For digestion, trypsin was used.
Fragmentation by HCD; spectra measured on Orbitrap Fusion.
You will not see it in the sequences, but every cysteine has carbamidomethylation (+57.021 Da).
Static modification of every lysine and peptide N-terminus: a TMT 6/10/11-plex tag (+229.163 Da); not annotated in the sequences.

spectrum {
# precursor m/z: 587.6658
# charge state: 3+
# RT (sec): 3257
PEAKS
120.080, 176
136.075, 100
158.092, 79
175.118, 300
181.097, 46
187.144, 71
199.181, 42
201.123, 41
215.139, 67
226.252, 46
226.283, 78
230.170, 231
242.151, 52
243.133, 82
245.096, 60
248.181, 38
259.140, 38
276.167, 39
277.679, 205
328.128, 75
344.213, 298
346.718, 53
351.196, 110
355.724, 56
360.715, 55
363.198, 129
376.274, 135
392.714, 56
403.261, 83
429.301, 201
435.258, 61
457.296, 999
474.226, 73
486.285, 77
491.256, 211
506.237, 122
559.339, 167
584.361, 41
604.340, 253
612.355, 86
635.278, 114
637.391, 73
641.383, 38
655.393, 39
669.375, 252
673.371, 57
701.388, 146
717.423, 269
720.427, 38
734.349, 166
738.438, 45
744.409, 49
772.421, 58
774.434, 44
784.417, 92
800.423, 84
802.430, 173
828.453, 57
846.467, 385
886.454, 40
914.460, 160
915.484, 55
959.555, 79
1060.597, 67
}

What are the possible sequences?
NIPM(ox)TLELLQSTR
Conf.: 0.99
Other contenders: n/a

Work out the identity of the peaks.
158.092 [y1-NH3] | 175.118 [y1] | 187.144 [internal-TL-CO] | 215.139 [internal-TL] | 230.170 [whole tag] | 242.151 [internal-LQ] | 243.133 [internal-LE] | 245.096 [internal-PM(ox)] | 259.140 [y2-NH3] | 276.167 [y2] | 344.213 [b1] | 363.198 [y3] | 429.301 [a2] | 457.296 [b2] | 474.226 [y4-NH3] | 491.256 [y4] | 604.340 [y5] | 701.388 [b4] | 717.423 [y6] | 738.438 [b5-CH4SO] | 774.434 [a5] | 784.417 [b5-H2O] | 802.430 [b5] | 828.453 [y7-H2O] | 846.467 [y7] | 959.555 [y8] | 1060.597 [y9]

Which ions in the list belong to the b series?
b1, b2, b4 and b5.

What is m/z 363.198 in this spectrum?
The ion observed at m/z 363.198 is y3. It represents the last 3 residues (STR), charge 1+.